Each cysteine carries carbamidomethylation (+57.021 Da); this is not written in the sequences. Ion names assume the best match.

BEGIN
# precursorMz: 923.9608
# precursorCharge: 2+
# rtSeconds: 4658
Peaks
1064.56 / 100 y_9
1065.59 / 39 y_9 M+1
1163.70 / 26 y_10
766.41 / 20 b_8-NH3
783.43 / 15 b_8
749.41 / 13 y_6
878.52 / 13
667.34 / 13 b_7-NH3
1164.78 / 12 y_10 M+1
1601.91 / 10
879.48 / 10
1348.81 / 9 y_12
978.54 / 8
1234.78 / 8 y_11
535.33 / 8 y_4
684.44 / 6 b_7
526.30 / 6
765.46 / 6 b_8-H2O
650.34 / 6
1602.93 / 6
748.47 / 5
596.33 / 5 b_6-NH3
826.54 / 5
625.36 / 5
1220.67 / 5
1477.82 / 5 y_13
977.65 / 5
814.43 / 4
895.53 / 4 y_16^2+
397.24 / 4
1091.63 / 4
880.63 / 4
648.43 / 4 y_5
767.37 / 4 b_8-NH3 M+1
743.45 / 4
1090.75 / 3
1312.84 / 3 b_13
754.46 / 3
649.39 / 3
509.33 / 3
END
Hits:
- GVNVENAVFPATICAER	strong
Modifications: only the fixed ones
Formula: C79H127N23O26S
Calculated mass: 1845.9043 Da
Mass error: +1.5 ppm
Backbone bonds with an ion: 9 of 16
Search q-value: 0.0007
Source protein: Cytidine deaminase (cdd, Q601H7)
Residues whose order the peaks leave open: V2-V4, F9-A11, C14-R17

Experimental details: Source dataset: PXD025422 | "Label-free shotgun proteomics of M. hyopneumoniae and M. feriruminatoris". The study covers Mesomycoplasma hyopneumoniae 232 and Mycoplasma feriruminatoris. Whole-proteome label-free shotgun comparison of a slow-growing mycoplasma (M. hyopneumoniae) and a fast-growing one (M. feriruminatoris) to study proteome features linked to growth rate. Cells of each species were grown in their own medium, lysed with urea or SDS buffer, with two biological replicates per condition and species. The sample: strain: 232; material: cells; medium: Hayflick medium without glucose with 0.5% sodium pyruvate; time: 48 h growth. The protease used was trypsin. Run on LTQ Orbitrap Velos, fragmented with CID. Expect fragment mass errors of up to 0.5 m/z.